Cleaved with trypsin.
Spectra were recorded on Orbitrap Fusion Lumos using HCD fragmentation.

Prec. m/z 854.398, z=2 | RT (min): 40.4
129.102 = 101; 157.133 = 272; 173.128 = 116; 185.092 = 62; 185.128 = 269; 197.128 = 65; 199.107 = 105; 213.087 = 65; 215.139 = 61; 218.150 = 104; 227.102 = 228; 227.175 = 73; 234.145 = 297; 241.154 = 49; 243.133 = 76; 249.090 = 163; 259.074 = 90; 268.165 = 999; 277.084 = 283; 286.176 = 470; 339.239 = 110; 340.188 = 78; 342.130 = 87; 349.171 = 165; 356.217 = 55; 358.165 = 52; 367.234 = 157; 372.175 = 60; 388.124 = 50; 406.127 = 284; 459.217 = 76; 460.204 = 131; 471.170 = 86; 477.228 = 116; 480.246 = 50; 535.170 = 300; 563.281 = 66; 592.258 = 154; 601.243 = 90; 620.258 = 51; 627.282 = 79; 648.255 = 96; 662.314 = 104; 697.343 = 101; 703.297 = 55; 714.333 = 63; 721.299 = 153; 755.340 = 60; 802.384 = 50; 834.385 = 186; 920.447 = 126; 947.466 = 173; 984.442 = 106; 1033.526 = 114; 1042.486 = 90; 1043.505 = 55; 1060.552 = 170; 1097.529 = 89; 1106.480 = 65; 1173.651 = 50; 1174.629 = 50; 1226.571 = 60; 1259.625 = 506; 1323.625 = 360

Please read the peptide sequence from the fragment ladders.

For precursor m/z 854.398 and charge 2+: neutral mass 1706.781 Da.

y series, reading in from the C-terminus, initial value water plus a proton (19.018):
y2 234.145: +215.127 = a gap consistent with K + S
y3 349.171: +115.026 = tentatively D
y4 477.228: +128.057 = Q
y5 592.258: +115.030 = D
y6 721.299: +129.041 = E
y7 834.385: +113.086 = L/I
y8 947.466: +113.081 = L/I
y9 1060.552: +113.086 = L/I
Delta mass, final y ion to intact peptide (MH+): 647.24 = residues left unassigned

The b series is read from the N-terminus and starts from a proton (1.007):
b2 277.084: +276.077 = a gap consistent with E + M(+15.99)
b3 406.127: +129.043 = E
b4 535.170: +129.043 = E
b5 648.255: +113.085 = L/I

So far the sequence reads <gap 276.077>EELLLLEDQ<gap 115.026><gap 215.127>, with masses in place of the unread parts. Each L may be isoleucine.

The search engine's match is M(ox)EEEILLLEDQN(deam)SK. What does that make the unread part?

- M(ox)E: calculated 276.078, observed 276.077
- N(deam): calculated 115.027, observed 115.026
- SK: calculated 215.127, observed 215.127
Its calculated mass is 1706.792 Da, and the precursor gives 1706.781.

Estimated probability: 0.99
Fragment matches: y2 = 234.145, y3 = 349.171, y4 = 477.228, y5 = 592.258, y6 = 721.299, y7 = 834.385, y8 = 947.466, y9 = 1060.552, b2 = 277.084, b3 = 406.127, b4 = 535.170, b5 = 648.255, y1-H2O = 129.102, y4-H2O = 459.217, y4-NH3 = 460.204, b2-CH4SO = 213.087, b2-H2O = 259.074, b3-CH4SO = 342.130, b4-CH4SO = 471.170, b6-CH4SO = 697.343, a2 = 249.090, a5 = 620.258, int. EIL = 356.217, int. EEI = 372.175